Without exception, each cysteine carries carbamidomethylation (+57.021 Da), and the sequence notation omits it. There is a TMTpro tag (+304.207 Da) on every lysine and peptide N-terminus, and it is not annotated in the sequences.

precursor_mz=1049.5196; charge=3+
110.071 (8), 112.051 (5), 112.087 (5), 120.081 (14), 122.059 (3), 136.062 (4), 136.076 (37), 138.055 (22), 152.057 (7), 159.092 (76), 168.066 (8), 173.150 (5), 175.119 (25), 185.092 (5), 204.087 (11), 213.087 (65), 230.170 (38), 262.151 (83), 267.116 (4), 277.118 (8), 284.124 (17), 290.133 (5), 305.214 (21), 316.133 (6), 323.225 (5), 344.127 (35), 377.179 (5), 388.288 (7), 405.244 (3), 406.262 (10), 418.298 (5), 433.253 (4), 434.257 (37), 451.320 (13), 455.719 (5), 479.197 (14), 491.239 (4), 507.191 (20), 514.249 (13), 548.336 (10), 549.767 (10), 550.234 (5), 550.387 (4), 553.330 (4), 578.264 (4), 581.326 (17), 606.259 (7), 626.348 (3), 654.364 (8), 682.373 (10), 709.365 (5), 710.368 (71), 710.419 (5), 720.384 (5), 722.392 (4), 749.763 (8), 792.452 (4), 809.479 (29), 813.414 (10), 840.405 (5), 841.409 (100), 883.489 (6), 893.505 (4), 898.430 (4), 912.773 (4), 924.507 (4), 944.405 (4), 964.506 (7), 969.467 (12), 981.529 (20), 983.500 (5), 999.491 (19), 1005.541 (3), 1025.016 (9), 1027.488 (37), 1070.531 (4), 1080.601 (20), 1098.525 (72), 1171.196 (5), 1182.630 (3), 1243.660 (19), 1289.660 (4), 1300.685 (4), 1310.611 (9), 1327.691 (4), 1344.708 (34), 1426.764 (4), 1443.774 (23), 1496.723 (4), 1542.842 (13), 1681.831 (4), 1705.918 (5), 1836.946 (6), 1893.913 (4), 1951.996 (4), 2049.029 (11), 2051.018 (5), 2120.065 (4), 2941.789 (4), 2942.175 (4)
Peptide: EFEMWAPDMYVVTYVGDKDSR (firm, 99%)
PTMs: only the fixed ones; Calculated mass: 3145.5386 Da; Precursor mass error: -0.5 ppm; Bonds covered: 19 of 20; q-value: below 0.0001; Neutral mass: 3145.537 Da
Explained peaks:
b4: 841.409
y2: 262.151
imm(W): 159.092
b6: 1098.525
b3: 710.368
internal-PD: 213.087
b5: 1027.488
imm(Y): 136.076
b1: 434.257
internal-PDM: 344.127
y9: 1344.708
y4: 809.479
y1: 175.119
y10: 1443.774
intact tag: 305.214
y7: 1080.601
internal-PDMY: 507.191
y6: 981.529
y8: 1243.660
a5: 999.491
internal-APD: 284.124
b2: 581.326
imm(F): 120.081
y11: 1542.842
y15: 2049.029
a3: 682.373
a4: 813.414
a1: 406.262
internal-DK: 548.336
b8: 1310.611
y15++: 1025.016
internal-FE: 277.118
y6-NH3: 964.506
internal-PDMYV: 606.259
y13: 1836.946
internal-PD-CO: 185.092
internal-GDKD: 720.384
y3: 377.179
y12: 1705.918
imm(R-NH3): 112.087
y16: 2120.065
y9-NH3: 1327.691
a2: 553.330
y10++: 722.392
y5: 924.507
y4-NH3: 792.452
a6: 1070.531
y4++: 405.244

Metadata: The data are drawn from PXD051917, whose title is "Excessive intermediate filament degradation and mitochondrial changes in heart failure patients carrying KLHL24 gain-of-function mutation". This one is from Homo sapiens. Cardiomyocytes were lysed in SDS, reduced, alkylated, digested with trypsin, labelled with TMTpro, pooled and split into 20 high-pH fractions. FFPE heart tissue was digested label-free. Both were run on nanoLC C18 with Orbitrap Exploris 480 DDA. Digestion: trypsin. The measurements used Orbitrap Exploris 480 as the mass spectrometer and HCD for fragmentation.